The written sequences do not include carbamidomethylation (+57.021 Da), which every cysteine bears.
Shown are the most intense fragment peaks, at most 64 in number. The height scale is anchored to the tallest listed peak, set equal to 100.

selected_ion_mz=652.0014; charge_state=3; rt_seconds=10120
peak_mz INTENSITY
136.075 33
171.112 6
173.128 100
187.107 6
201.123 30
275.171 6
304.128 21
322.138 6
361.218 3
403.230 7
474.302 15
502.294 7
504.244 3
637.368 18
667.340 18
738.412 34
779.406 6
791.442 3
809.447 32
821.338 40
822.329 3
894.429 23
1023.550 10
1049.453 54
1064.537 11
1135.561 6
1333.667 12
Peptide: SIASYVPTAGLDNYVQGAK
Probability: 99%
Alternative assignments: none
Elemental formula: C87H136N22O29
Monoisotopic mass: 1952.9844 Da
Share of listed intensity explained: 57%
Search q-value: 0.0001
Protein's organism: Pseudomonas putida
Neutral mass: 1952.982 Da
Matched peaks:
y3 275.17
y4 403.23
y5 502.29
y7 779.41
y8 894.43
y10 1064.54
y11 1135.56
y13 1333.67
y13++ 667.34
b2 201.12
b5-H2O 504.24
a2 173.13
GL internal 171.11
ASY-H2O internal 304.13
ASY internal 322.14
imm(Y) 136.08
Likely also present: ARYEDEGIDVATYLSVR, 3+, precursor 652.99. Ions: y3 361.22, y4 474.30, y5 637.37, y6 738.41, y7 809.45, b7 821.34, y9 1023.55, b9 1049.45

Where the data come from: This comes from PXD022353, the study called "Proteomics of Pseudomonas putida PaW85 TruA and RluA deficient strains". The material is from Pseudomonas putida KT2440. Sample conditions: strain: PaW85 (KT2440 isogenic); material: whole cells; genotype: wild type; medium: M9 glucose + casamino acids; time: mid-log phase. Proteins were cut into peptides with trypsin. The spectra were recorded on LTQ Orbitrap XL.